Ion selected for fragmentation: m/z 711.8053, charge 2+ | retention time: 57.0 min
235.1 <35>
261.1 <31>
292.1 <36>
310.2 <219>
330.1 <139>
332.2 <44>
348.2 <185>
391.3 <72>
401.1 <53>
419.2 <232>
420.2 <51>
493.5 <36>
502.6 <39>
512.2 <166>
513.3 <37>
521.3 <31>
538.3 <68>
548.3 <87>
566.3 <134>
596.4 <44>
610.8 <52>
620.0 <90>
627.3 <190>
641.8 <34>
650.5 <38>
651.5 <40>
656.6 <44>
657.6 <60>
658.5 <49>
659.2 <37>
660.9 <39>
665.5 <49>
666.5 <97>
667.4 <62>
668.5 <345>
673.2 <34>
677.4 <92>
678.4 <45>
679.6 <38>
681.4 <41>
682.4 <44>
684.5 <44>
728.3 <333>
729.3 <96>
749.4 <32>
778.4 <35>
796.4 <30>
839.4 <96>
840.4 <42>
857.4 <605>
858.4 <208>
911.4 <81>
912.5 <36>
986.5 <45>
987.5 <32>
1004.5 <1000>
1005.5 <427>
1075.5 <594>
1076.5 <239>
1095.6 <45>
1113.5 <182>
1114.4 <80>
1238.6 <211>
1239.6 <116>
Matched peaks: {"y2 +YK": 310.2, "y4 +SD": 512.2, "y5 +D": 627.3, "y6 +T": 728.3, "y7 +E": 857.4, "y8 +F": 1004.5, "y9 +A": 1075.5, "y10 +Y": 1238.6, "y10++": 620.0, "y11++ +P": 668.5, "b3 +SPY": 348.2, "b4 +A": 419.2, "b5 +F": 566.3, "b7 +ET": 796.4, "b8 +D": 911.4, "b10 +SD": 1113.5, "y2-H2O": 292.1, "y7-H2O": 839.4, "y8-H2O": 986.5, "b3-H2O": 330.1, "b4-H2O": 401.1, "b5-H2O": 548.3, "b6-H2O": 677.4, "b7-H2O": 778.4, "b10-H2O": 1095.6, "a4": 391.3, "b4 iso1": 420.2, "y4 iso1": 513.3, "b6-H2O iso1": 678.4, "y6 iso1": 729.3, "y7 iso1": 858.4, "b8 iso1": 912.5, "y8-H2O iso1": 987.5, "y8 iso1": 1005.5, "y9 iso1": 1076.5, "b10 iso1": 1114.4, "y10 iso1": 1239.6}
Call: SPYAFETDSDYK
Confidence: 99%
Elemental formula: C64H87N13O24; Calculated mass: 1421.5987 Da; Precursor mass error: -1.9 ppm; Intensity explained: 85%; Bond coverage: 9 of 11; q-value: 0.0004; From protein: Protein p97 cilium adhesin (P97, Q601L9); Residues: 56-67; Protein's organism: Mesomycoplasma hyopneumoniae; Precursor neutral mass: 1421.596 Da; Peptide ends: one end was not made by the enzyme; Order not shown by the fragments: S9-D10, Y11-K12

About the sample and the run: Species in the dataset: Mesomycoplasma hyopneumoniae 232 and Mycoplasma feriruminatoris. Recorded for this sample: strain: 232; material: cells; medium: Hayflick medium without glucose with 0.5% sodium pyruvate; time: 48 h growth. The digest was prepared with trypsin. The fragmentation method was CID, and the measurements were made on LTQ Orbitrap Velos. MS2 resolution: low (0.5 m/z tolerance).